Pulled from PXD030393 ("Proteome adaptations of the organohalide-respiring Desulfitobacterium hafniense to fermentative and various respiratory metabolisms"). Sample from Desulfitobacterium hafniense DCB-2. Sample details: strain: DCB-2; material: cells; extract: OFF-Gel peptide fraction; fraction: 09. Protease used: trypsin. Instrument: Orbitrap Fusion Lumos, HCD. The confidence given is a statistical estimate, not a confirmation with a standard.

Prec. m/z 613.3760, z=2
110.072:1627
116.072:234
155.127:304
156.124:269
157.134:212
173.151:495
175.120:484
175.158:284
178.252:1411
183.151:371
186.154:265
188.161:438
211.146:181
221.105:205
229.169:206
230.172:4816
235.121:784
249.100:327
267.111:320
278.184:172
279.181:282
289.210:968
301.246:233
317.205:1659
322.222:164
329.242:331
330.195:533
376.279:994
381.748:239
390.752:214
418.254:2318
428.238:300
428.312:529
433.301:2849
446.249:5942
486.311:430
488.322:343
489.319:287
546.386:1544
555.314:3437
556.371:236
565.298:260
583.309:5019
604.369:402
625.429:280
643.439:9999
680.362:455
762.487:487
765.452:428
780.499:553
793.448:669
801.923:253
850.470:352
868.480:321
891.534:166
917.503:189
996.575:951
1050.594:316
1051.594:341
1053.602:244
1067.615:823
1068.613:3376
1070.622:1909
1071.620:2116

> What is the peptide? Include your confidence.
[TMT6plex]-SEHPLGK[TMT6plex], probability 0.99

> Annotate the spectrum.
Imm-H at 110.072, internal-PL-CO at 183.151, internal-PL at 211.146, intact tag at 230.172, internal-HP at 235.121, internal-EH-H2O at 249.100, internal-EH at 267.111, a1 at 289.210, b1 at 317.205, y4 2+ at 322.222, y1 at 376.279, y5 2+ at 390.752, a2 at 418.254, b2-H2O at 428.238, y2 at 433.301, b2 at 446.249, y3 at 546.386, a3 at 555.314, b3-H2O at 565.298, b3 at 583.309, prec-H2O 2+ at 604.369, y4-H2O at 625.429, y4 at 643.439, b4 at 680.362, a5 at 765.452, y5 at 780.499, b5 at 793.448, b6 at 850.470, y6-H2O at 891.534

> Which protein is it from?
Cd(2+)-exporting ATPase (Dhaf_0093, B8FY57), residues 347 to 353.

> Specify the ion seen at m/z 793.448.
The ion b5 gives the peak at m/z 793.448; it corresponds to the first 5 residues (SEHPL), charge 1+.